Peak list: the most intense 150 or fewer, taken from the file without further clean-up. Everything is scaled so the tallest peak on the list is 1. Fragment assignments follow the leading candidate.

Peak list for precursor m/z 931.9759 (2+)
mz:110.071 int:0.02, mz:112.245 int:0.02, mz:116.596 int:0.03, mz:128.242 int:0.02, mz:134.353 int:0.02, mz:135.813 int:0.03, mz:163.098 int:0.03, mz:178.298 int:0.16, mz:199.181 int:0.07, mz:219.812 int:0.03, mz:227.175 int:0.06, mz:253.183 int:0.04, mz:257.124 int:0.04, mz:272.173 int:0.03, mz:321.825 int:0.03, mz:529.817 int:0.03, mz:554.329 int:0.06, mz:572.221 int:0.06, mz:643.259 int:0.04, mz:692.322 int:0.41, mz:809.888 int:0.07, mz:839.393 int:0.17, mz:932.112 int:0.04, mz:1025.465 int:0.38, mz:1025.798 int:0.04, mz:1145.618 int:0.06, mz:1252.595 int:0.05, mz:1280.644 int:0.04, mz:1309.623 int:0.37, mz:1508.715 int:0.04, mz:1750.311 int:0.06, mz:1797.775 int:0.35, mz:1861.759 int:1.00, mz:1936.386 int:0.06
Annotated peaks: a2 = 199.181 | b2 = 227.175 | int(QQ) = 257.124 | b5 = 554.329 | y6 = 692.322 | y14-H2O^2 = 809.888 | y7 = 839.393 | y8 = 1025.465 | y10 = 1252.595 | y11 = 1309.623 | y13 = 1508.715
Shortlist:
1) IIQQAGQVWFPDS[Formyl]AFK (less likely, 35%)
Observed mass: 1861.937 Da

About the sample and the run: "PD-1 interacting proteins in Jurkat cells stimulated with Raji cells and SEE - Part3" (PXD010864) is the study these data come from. Taxon: Homo sapiens. Sample details: strain: Jurkat T cells with Raji B cells; material: cell lysate; extract: Strep-Tactin affinity purification of PD-1 complexes. Protein cleavage by trypsin. Acquisition instrument: Orbitrap Fusion Lumos. Fragments with a clear isotope pattern were recalculated as singly charged ions.